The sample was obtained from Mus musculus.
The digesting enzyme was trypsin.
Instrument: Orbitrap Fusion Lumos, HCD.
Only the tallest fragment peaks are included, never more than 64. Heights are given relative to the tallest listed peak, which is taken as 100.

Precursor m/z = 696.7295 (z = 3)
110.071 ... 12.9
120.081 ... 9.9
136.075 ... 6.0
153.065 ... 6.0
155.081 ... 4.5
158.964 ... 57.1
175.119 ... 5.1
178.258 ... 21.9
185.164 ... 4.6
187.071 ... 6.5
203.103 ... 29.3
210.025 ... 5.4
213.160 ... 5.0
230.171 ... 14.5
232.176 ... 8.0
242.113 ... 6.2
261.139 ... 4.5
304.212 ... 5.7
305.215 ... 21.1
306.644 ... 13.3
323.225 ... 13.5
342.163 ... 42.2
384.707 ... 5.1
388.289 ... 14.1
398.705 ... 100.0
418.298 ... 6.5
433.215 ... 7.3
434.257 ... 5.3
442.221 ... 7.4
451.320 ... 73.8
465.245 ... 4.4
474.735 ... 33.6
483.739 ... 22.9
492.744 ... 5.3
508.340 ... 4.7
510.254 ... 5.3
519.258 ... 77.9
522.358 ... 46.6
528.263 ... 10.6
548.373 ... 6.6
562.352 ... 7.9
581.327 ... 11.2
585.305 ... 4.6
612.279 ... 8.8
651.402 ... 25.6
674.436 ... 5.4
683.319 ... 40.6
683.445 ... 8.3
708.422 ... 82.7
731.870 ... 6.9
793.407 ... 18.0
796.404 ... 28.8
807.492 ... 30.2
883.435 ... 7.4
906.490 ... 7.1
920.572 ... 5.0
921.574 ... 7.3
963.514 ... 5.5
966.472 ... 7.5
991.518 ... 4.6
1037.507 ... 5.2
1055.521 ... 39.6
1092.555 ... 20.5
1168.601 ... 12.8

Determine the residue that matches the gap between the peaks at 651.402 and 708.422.
They sit 57.020 apart, and that matches glycine (G) (residue mass 57.021).

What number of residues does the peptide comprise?
It has 14 residues.

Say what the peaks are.
451.320: y1, 522.358: y2, 651.402: y3, 708.422: y4, 807.492: y5, 920.572: y6, 465.245: b1, 612.279: b2, 683.319: b3, 796.404: b4, 883.435: b5, 1055.521: b7, 1168.601: b8, 966.472: b6-H2O, 991.518: b7-CH4SO, 1037.507: b7-H2O, 305.215: tag ion

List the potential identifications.
[+304.2071]-C[+57.0215]M[+15.9949]ALSTAILVGEAK[+304.2071] 99%

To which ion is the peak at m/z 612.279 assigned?
The m/z 612.279 peak is b2, meaning the first 2 residues (CM), charge 1+.